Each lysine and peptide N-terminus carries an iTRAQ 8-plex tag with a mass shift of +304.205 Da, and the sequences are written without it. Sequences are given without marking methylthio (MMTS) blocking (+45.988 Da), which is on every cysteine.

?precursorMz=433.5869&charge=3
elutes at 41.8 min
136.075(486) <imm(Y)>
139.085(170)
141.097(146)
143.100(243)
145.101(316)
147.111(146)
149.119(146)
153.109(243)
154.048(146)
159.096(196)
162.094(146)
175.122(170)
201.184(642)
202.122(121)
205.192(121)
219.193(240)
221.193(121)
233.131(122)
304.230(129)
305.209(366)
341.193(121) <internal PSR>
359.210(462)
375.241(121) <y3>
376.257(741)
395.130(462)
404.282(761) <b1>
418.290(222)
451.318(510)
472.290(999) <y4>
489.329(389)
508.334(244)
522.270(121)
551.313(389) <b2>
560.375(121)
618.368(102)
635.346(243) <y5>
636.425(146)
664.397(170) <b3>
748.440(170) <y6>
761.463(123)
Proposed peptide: VM[+15.9949]LYPSRI
Posterior probability: 98%
Modified residues: oxidation on M2; Chemical formula: C52[13C]7H99N14[15N]O15S; Precursor mass error: +1.4 ppm; Explained intensity: 31%; Source protein: Large ribosomal subunit protein eL33 (RPL35A, P18077); Residues: 103-110; Protein's organism: Homo sapiens; Measured neutral mass: 1297.739 Da; Order not fixed by the main ion series: S6-I8

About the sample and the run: Sample organism: Homo sapiens. Conditions of this sample: strain: Calu-3; material: cells. Enzyme used for proteolysis: trypsin. MS used: TripleTOF 5600.